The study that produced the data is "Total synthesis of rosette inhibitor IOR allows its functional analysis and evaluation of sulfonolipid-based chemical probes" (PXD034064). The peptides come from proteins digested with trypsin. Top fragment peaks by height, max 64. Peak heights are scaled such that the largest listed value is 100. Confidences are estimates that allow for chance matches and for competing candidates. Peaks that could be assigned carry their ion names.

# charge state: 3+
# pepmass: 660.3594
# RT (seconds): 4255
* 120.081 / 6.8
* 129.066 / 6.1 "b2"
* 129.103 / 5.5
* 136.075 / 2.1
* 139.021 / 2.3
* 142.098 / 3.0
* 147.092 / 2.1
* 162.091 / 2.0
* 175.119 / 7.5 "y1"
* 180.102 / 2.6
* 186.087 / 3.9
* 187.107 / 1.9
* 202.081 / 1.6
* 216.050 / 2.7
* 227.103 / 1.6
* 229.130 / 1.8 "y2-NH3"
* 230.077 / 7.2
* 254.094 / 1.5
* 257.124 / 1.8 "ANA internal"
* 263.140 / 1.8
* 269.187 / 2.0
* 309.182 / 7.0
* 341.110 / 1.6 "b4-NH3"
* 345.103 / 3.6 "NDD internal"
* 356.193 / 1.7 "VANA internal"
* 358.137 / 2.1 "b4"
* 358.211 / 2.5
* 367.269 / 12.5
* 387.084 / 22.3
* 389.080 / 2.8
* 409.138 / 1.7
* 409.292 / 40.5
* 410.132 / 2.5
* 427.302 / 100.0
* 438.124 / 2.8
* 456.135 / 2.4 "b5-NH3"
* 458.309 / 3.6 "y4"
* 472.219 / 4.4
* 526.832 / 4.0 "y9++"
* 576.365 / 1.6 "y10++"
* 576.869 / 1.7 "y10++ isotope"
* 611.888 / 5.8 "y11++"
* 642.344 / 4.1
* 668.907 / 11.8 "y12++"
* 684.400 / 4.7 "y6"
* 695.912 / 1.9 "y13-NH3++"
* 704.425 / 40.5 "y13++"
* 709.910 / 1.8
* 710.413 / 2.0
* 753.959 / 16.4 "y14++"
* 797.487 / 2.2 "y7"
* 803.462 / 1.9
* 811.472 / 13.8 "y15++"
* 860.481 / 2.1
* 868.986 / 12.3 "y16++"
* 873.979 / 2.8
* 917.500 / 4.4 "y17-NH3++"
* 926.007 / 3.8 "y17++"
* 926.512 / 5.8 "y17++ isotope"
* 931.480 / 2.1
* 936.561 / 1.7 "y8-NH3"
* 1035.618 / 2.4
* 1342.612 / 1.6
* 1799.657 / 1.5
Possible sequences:
1) GANDDVANAVVRLPEIVAR (high, 99%)
Modified residues: none
Elemental formula: C84H143N27O28
Calculated mass: 1978.0596 Da
Matched intensity: 38%
Residues whose order the peaks leave open: G1-A2, V11-R12, P14-E15, I16-A18